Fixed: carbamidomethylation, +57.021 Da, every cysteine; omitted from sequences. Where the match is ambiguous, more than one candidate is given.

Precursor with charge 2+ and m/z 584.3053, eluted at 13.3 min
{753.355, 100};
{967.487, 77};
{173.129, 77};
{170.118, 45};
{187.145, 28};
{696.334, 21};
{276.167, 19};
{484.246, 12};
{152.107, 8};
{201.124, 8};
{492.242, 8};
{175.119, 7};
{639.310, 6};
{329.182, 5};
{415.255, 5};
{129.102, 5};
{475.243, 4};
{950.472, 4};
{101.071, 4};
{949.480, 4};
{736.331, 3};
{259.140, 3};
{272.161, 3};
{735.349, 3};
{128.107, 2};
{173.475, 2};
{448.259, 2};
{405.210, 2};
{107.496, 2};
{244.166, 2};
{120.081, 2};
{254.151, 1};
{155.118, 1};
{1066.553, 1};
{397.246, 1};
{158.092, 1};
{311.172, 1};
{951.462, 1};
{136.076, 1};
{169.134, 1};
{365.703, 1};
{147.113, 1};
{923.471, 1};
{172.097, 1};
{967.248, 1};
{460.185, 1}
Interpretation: TVK[+86.0368]GGFSETR (90%)
Molecular formula: C50H82N14O18
Monoisotopic mass: 1166.5932 Da
Error: +2.5 ppm
Explained intensity: 76%
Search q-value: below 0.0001
Measured neutral mass: 1166.596 Da
Residues whose order the peaks leave open: none
Marked peaks:
120.08,imm F
158.09,y(1)-17
173.13,a(2)
175.12,y(1)
201.12,b(2)
244.17,int(K[+86.0368]G-28)
259.14,y(2)-17
272.16,int(K[+86.0368]G)
276.17,y(2)
329.18,int(K[+86.0368]GG)
397.25,b(3)-18
405.21,y(3)
415.26,b(3)
475.24,y(8)-18^2
484.25,y(8)^2
492.24,y(4)
639.31,y(5)
696.33,y(6)
735.35,y(7)-18
736.33,y(7)-17
753.36,y(7)
949.48,y(8)-18
967.49,y(8)
1066.55,y(9)

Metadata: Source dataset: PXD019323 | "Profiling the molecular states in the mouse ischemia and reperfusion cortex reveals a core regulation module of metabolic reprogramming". Species sampled: Mus musculus. Digestion enzyme: trypsin. Mass spectrometer: Q Exactive Plus. Fragmentation method: HCD.